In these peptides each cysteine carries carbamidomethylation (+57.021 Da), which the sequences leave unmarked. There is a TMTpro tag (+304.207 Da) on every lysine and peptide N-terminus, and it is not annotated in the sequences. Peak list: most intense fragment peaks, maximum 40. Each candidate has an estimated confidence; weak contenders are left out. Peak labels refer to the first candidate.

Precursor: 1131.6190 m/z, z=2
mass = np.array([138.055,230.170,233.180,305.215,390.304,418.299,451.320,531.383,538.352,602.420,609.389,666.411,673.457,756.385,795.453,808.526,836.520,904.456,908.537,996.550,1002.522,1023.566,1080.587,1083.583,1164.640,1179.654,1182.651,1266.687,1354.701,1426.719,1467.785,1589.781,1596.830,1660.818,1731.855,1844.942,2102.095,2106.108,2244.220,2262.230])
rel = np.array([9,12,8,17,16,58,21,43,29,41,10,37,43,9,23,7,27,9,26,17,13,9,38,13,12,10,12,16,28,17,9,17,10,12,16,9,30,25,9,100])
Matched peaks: y1 451.320, y2 538.352, y3 609.389, y4 666.411, y5 795.453, y6 908.537, y7 1023.566, y8 1080.587, y9 1179.654, y10 1266.687, y11 1426.719, y12 1589.781, y13 1660.818, y14 1731.855, y15 1844.942, b1 418.299, b2 531.383, b3 602.420, b4 673.457, b5 836.520, b6 996.550, b7 1083.583, b8 1182.651, b10 1354.701, b11 1467.785, b12 1596.830, b8-H2O 1164.640, a1 390.304, a5 808.526, p 2262.230, intact tag 305.215
Sequences that fit:
#1 LIAAYCSVGDIEGASK (99%)
Modifications: only the fixed ones; Bond coverage: 15 of 15; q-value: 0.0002; From protein: Leucine-rich PPR motif-containing protein, mitochondrial (Lrpprc, Q5SGE0); Organism: Rattus norvegicus; Precursor neutral mass: 2261.223 Da; Order not fixed by the main ion series: none

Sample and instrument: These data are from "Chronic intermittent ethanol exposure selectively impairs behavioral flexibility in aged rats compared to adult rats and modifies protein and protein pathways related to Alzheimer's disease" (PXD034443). The material is from Rattus norvegicus. Sample details: material: hippocampus; time: aged (70 weeks old at start); tmt mix: ethanol gavage and water gavage rats; fraction: 9. The digest was prepared with trypsin. Tandem mass spectra were obtained on Q Exactive HF.